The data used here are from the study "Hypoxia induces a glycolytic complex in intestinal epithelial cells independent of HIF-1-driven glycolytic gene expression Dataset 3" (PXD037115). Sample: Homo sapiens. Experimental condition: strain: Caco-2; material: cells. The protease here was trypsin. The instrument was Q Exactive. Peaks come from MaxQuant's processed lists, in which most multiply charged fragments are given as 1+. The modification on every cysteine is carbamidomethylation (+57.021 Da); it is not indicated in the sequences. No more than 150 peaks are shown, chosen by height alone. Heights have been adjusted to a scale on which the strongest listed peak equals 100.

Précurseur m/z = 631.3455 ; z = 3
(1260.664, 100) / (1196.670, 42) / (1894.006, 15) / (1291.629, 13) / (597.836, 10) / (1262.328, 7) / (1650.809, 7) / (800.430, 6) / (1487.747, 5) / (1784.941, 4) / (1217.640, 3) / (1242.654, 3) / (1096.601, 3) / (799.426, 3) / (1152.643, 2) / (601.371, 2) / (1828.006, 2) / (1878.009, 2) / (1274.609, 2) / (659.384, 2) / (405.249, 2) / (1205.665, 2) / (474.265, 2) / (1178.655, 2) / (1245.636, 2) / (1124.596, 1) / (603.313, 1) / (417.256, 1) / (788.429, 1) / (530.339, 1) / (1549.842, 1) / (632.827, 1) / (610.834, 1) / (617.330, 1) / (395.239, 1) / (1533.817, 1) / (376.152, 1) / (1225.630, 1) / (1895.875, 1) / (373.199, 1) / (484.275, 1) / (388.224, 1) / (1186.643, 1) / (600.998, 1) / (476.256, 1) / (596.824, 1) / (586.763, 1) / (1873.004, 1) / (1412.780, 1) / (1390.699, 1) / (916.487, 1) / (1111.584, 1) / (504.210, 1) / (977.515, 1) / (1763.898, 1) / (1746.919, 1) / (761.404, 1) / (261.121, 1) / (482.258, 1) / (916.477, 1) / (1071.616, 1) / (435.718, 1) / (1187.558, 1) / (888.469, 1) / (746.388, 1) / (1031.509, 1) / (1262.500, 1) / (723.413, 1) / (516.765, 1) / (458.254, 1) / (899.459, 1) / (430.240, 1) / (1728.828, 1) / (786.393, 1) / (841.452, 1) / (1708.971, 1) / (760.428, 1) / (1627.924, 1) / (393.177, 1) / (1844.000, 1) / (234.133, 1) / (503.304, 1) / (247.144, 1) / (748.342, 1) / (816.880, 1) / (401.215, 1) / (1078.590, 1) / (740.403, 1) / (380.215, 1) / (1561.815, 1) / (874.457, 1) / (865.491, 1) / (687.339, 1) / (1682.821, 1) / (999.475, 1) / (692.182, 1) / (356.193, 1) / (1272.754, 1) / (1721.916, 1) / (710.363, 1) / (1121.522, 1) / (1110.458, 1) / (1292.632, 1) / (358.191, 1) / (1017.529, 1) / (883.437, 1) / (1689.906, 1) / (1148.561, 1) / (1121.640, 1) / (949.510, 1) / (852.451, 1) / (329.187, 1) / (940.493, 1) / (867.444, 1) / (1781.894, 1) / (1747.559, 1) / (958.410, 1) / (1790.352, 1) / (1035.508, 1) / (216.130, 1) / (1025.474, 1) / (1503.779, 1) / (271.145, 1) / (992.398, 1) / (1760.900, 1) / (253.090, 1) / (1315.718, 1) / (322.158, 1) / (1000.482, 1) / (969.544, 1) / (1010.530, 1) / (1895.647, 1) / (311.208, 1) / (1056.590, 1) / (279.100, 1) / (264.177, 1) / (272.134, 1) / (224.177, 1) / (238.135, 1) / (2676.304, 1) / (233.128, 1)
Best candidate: KIYPVPYDQEELKNR (probable)
Mods: none | Elemental formula: C86H134N22O26 | Precursor error: +16.2 ppm | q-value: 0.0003 | Organism: Homo sapiens | Observed mass: 1891.015 Da | Order not fixed by the main ion series: P6-Y7, K13-R15
Labelled peaks: 417.256 y3, 530.339 y4, 659.384 y5, 788.429 y6, 916.487 y7, 1031.509 y8, 1291.629 y10, 1390.699 y11, 1487.747 y12, 1650.809 y13, 1763.898 y14, 405.249 b3, 601.371 b5, 272.134 y2-NH3, 899.459 y7-NH3, 1274.609 y10-NH3, 687.339 y11-NH3^2, 224.177 b2-H2O, 388.224 b3-NH3, 1292.632 y10+i